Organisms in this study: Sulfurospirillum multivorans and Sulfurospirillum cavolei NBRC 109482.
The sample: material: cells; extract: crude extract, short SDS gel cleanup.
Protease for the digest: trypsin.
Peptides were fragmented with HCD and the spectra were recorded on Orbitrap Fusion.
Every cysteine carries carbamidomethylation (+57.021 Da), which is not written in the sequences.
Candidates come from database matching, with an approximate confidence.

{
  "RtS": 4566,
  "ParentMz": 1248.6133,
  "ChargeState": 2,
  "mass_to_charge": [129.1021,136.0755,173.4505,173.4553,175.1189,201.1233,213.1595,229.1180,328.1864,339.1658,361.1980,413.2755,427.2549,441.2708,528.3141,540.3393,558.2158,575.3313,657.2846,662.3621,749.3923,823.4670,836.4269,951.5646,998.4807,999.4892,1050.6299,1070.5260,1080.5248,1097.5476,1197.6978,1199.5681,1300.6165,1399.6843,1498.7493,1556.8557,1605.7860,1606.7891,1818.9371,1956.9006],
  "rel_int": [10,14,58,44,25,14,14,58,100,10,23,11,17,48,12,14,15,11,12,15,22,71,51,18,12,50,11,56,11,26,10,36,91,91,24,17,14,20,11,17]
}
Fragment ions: imm Y at 136.0755; y1 at 175.1189; a2 at 201.1233; int VI at 213.1595; b2 at 229.1180; b3 at 328.1864; y2 at 361.1980; a4 at 413.2755; int VIVD at 427.2549; b4 at 441.2708; b5 at 540.3393; y4 at 575.3313; y5 at 662.3621; y6 at 749.3923; y7 at 836.4269; b9 at 998.4807; y8 at 999.4892; y9 at 1070.5260; b10-NH3 at 1080.5248; b10 at 1097.5476; y10 at 1199.5681; y11 at 1300.6165; y12 at 1399.6843; y13 at 1498.7493; y17 at 1956.9006
Hits:
1. VEVIVDDNNVVTEAYSSSTLWR [secure]
Formula: C109H170N28O39
Matched intensity: 72%
Cleavages seen: 16 of 21
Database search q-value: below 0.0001
Observed mass: 2495.212 Da
Order not shown by the fragments: V1-E2, D6-N9, T19-L20